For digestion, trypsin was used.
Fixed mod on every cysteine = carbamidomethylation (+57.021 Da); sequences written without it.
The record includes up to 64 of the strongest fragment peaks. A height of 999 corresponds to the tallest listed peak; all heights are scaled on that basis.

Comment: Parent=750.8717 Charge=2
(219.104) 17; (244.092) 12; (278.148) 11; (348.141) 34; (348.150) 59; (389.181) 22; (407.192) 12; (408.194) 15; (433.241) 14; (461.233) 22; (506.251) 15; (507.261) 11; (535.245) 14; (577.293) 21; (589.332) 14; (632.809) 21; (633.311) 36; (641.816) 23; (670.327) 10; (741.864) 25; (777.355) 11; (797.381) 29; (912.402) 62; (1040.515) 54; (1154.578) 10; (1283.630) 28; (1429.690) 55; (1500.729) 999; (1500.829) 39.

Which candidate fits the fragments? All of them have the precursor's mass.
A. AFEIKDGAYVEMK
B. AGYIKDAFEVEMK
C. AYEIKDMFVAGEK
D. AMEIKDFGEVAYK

Answer: A

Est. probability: 99%
Peak annotations: 278.148 y2, 407.192 y3, 506.251 y4, 797.381 y7, 912.402 y8, 1040.515 y9, 577.293 y10 2+, 641.816 y11 2+, 1429.690 y12, 348.150 b3, 461.233 b4, 589.332 b5, 389.181 y3-H2O, 632.809 y11-H2O 2+, 633.311 y11-NH3 2+, 408.194 b8-NH3 2+, 433.241 a4, 741.864 p-H2O 2+, 1500.729 p, 244.092 int DGA